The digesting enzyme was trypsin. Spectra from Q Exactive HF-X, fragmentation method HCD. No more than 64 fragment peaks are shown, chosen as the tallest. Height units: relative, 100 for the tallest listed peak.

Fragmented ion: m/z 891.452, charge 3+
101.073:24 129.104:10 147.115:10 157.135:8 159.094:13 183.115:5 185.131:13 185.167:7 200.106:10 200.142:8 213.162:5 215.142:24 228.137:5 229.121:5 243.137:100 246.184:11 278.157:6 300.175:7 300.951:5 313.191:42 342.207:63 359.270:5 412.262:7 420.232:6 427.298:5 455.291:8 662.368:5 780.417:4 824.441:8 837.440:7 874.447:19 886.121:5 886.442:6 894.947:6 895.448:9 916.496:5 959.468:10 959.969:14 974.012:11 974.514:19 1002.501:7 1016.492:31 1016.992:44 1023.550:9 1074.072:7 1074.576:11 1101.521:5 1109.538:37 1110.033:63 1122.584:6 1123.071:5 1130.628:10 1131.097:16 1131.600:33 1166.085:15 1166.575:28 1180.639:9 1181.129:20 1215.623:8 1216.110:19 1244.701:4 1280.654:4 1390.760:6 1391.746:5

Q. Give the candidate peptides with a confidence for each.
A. IEVLWNEDDEAIDRAPNAMMIVK
Match probability: 99%

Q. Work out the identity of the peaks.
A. 147.115 [y1], 246.184 [y2], 359.270 [y3], 1130.628 [y10], 837.440 [y15++], 894.947 [y16++], 959.468 [y17++], 1016.492 [y18++], 1109.538 [y19++], 1166.085 [y20++], 243.137 [b2], 342.207 [b3], 455.291 [b4], 129.104 [y1-H2O], 886.442 [y16-NH3++], 215.142 [a2], 427.298 [a4], 159.094 [W immonium], 895.448 [y16++ 13C], 959.969 [y17++ 13C], 1016.992 [y18++ 13C], 1110.033 [y19++ 13C]

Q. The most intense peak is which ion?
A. The signal at m/z 243.137 corresponds to b2, namely the first 2 residues (IE), charge 1+.

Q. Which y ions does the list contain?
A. y1, y2, y3, y10, y15, y16, y17, y18, y19 and y20.